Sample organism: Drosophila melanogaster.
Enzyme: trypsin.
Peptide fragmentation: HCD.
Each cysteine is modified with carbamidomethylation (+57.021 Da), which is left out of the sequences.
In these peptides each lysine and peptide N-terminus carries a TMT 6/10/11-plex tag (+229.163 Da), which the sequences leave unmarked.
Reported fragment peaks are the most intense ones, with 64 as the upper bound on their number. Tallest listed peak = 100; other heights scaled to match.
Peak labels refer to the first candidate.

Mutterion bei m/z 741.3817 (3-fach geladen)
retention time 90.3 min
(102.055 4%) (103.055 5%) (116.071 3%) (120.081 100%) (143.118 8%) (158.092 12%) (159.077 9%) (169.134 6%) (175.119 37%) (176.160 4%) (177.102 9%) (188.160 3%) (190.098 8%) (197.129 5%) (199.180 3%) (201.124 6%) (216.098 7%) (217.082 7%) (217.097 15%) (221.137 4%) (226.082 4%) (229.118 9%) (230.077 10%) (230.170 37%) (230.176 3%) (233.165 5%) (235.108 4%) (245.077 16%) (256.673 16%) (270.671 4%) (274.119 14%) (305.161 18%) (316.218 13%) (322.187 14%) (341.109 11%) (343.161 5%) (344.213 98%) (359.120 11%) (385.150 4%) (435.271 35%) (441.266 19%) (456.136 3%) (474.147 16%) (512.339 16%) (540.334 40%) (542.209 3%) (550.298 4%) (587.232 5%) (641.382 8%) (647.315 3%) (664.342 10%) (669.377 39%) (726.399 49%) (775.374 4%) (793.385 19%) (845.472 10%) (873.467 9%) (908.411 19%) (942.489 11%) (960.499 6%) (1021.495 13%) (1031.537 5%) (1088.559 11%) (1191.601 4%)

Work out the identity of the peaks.
| m/z | ion |
|---|---|
| 102.055 | immonium E |
| 120.081 | immonium F |
| 158.092 | y1-NH3+ |
| 159.077 | int SA |
| 169.134 | int PV-CO |
| 175.119 | y1+ |
| 197.129 | int PV |
| 201.124 | int VE-CO |
| 216.098 | int SAG |
| 217.082 | int DE-CO |
| 217.097 | int FS-H2O |
| 229.118 | int VE |
| 230.077 | int ND |
| 230.170 | tag ion |
| 235.108 | int FS |
| 245.077 | int DE |
| 305.161 | y2-NH3+ |
| 316.218 | a1+ |
| 322.187 | y2+ |
| 341.109 | int DEN-H2O |
| 343.161 | int NDI |
| 344.213 | b1+ |
| 359.120 | int DEN |
| 435.271 | y3+ |
| 441.266 | b2+ |
| 474.147 | int DEND |
| 512.339 | a3+ |
| 540.334 | b3+ |
| 550.298 | y4+ |
| 641.382 | a4+ |
| 647.315 | y5-NH3+ |
| 664.342 | y5+ |
| 669.377 | b4+ |
| 726.399 | b5+ |
| 775.374 | y6-H2O+ |
| 793.385 | y6+ |
| 845.472 | a6+ |
| 873.467 | b6+ |
| 908.411 | y7+ |
| 942.489 | b7-H2O+ |
| 960.499 | b7+ |
| 1021.495 | y8+ |
| 1031.537 | b8+ |
| 1088.559 | b9+ |
| 1191.601 | y10+ |

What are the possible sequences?
NPVEGFSAGLIDENDIFR (prob. 99%)